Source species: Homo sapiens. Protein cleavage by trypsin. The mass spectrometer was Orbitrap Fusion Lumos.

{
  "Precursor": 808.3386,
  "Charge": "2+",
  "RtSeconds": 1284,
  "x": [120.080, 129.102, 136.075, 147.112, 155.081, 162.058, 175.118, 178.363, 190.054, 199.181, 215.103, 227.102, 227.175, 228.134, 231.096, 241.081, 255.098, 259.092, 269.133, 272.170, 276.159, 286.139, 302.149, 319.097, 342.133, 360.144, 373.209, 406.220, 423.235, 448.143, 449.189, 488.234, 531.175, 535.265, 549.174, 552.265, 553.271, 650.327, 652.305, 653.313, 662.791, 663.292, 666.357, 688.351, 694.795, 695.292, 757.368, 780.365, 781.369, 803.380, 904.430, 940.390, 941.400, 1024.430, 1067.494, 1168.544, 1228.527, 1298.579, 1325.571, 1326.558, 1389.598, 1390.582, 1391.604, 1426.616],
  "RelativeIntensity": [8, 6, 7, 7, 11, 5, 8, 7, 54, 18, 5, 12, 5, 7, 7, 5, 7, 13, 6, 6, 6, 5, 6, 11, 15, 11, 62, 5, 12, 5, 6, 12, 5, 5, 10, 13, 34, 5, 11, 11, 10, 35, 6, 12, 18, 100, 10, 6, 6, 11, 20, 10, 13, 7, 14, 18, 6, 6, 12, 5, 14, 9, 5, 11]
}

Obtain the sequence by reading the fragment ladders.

The neutral mass is 1614.663 Da for the 2+ precursor at m/z 808.3386.

Reading from the C-terminal end, the y series starts at water plus a proton (19.018):
y1 147.112: +128.094 = K
y2 276.159: +129.047 = E
y3 373.209: +97.050 = P
y4 488.234: +115.025 = D
y6 688.351: +200.117 = a mass that would fit L/I + S, or T + V
y7 803.380: +115.029 = D
y8 904.430: +101.050 = T
y9 1067.494: +163.064 = Y
y10 1168.544: +101.050 = T
y12 1426.616: +258.072 = perhaps E + E
MH+ - last y ion: 189.05 = M(+15.99) with the terminal +42.01

b series from the N-terminal end, starting value H+ (1.007):
b1 190.054: +189.047 = M(+15.99) with the terminal +42.01
b2 319.097: +129.043 = E
b3 448.143: +129.046 = E

Reading, N- to C-terminus: (ac)-M(ox)EETYTD[200.117]DPEK (unresolved stretches are given as masses).

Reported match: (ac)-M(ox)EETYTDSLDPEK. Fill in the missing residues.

SL weighs 200.116, for the gap of 200.117.
Total: 1614.661 Da calculated, 1614.663 Da from the precursor.

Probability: 0.99
Peak assignments: y1 +K 147.112, y2 +E 276.159, y3 +P 373.209, y4 +D 488.234, y6 +SL 688.351, y7 +D 803.380, y8 +T 904.430, y9 +Y 1067.494, y10 +T 1168.544, y12 +EE 1426.616, b1 +(ac)-M(ox) 190.054, b2 +E 319.097, b3 +E 448.143, y1-18 129.102, b2-64 255.098, b4-18 531.175, a1 162.058, int. DPE 342.133, int. EET 360.144, immonium Y 136.075